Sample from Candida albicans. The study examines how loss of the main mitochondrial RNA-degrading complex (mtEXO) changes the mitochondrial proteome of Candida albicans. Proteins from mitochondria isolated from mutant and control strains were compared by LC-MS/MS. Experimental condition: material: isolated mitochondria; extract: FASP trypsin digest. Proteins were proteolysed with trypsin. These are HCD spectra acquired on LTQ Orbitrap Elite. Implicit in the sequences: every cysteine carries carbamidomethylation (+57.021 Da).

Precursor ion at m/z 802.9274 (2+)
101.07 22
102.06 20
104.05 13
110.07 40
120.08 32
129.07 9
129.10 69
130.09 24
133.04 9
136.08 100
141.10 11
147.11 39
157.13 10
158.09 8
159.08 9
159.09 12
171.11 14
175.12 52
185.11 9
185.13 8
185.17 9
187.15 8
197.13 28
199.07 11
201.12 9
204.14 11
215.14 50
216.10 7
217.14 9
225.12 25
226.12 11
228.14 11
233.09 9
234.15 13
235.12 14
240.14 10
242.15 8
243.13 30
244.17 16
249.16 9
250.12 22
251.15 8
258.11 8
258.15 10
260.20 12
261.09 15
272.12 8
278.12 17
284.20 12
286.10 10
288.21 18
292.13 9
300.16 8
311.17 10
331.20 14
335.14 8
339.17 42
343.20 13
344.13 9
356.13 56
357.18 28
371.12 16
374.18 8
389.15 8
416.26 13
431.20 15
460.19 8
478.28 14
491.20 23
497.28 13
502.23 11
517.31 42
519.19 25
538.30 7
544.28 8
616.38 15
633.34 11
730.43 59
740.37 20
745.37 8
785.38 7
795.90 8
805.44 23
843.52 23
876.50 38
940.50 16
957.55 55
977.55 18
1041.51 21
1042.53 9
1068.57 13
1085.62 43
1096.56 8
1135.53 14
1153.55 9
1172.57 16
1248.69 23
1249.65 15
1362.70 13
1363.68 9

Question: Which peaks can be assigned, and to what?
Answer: Imm-Q at 101.07; a1 at 102.06; Imm-Y at 136.08; y1-17 at 158.09; y1 at 175.12; a2 at 215.14; b2-18 at 225.12; b2 at 243.13; y2 at 288.21; b3-18 at 339.17; internal TQI at 343.20; b3 at 357.18; y3 at 416.26; b4-18 at 502.23; y4 at 517.31; y5 at 616.38; y6 at 730.43; y7 at 843.52; y8 at 957.55; y9-17 at 1068.57; y9 at 1085.62; b10-17 at 1172.57; y10 at 1248.69; y11 at 1362.70

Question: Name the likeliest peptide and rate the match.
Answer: ELNYQNINVTQIR 99%

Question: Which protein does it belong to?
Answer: DUF1776-domain-containing protein (CAALFM_CR06620WA, A0A1D8PT92), residues 315 to 327.